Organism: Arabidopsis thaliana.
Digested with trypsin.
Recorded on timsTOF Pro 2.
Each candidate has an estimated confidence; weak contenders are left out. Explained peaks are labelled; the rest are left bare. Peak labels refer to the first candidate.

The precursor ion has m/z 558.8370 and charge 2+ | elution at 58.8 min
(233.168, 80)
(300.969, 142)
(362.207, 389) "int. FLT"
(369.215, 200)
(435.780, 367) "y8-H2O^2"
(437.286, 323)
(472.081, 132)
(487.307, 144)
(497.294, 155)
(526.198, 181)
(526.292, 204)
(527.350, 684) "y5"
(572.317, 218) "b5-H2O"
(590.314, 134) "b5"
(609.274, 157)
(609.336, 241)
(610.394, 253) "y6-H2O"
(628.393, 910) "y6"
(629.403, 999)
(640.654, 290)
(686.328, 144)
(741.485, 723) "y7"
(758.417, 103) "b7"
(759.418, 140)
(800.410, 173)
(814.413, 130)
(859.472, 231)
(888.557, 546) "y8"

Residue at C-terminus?
It is lysine (K).

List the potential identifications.
- EVFLTPAVLK, probability 0.99

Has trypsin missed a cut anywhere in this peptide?
None present.

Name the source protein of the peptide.
Protein mago nashi homolog (MAGO, O23676), residues 53 to 62.

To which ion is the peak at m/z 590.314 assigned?
Ion: b5. m/z: 590.314. Corresponds to the first 5 residues (EVFLT), charge 1+.

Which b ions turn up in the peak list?
b5 and b7.